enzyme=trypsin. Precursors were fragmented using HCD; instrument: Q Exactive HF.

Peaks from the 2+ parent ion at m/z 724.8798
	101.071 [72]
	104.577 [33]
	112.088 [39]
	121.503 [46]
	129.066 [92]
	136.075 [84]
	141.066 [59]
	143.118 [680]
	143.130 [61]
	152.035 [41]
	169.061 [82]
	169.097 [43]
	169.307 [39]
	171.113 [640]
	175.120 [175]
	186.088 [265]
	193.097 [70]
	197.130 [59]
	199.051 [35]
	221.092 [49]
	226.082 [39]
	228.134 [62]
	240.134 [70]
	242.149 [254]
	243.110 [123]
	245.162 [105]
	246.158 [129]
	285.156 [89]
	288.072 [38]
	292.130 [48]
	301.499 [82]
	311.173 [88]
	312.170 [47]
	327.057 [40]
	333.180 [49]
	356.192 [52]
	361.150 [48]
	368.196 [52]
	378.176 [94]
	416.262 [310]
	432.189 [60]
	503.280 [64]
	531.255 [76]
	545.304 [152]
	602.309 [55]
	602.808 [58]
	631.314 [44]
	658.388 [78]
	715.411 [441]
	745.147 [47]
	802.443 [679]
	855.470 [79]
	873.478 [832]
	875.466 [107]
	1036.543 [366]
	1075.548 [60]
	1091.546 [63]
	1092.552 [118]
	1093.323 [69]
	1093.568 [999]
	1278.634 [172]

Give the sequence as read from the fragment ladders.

Precursor m/z 724.8798 at 2+ works out to 1447.745 Da neutral mass.

Beginning at water plus a proton (19.018), read the y ions from the C-terminus:
y1 175.120: +156.102 = R
y2 246.158: +71.038 = A
y4 416.262: +170.104 = a gap that fits A + V, or G + L/I (order open)
y5 545.304: +129.042 = E
y6 658.388: +113.084 = L/I
y7 715.411: +57.023 = G
y8 802.443: +87.032 = S
y9 873.478: +71.035 = A
y10 1036.543: +163.065 = Y
y11 1093.568: +57.025 = G
y13 1278.634: +185.066 = a gap that fits A + N, or G + Q (order open)
From the last y ion up to MH+: 170.12 = a gap that fits A + V, or G + L/I (order open)

b ions read from the N-terminal end; the starting point is a proton (1.007):
b2 171.113: +170.106 = a gap that fits A + V, or G + L/I (order open)
b3 228.134: +57.021 = G
b4 356.192: +128.058 = Q

Result: (170.106 Da)GQGYASGLE(170.104 Da)AR, incomplete where a mass is shown. Mass does not tell L from I, so L stands for either.

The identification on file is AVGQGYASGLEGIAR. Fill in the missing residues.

170.106 = AV (calculated 170.106)
170.104 = GI (calculated 170.106)
Peptide mass: 1447.742 Da (calculated).

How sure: confident
Peak annotations: 175.120 y(1); 246.158 y(2); 416.262 y(4); 545.304 y(5); 658.388 y(6); 715.411 y(7); 802.443 y(8); 873.478 y(9); 1036.543 y(10); 1093.568 y(11); 1278.634 y(13); 171.113 b(2); 228.134 b(3); 356.192 b(4); 855.470 y(9)-H2O; 1075.548 y(11)-H2O; 602.309 y(12)-H2O++; 602.808 y(12)-NH3++; 631.314 y(13)-NH3++; 143.118 a(2); 186.088 internal-GQ; 193.097 internal-GY-CO; 221.092 internal-GY; 242.149 internal-GIA; 243.110 internal-GQG; 285.156 internal-VGQ; 292.130 internal-GYA; 101.071 Imm-Q; 112.088 Imm-R-NH3; 136.075 Imm-Y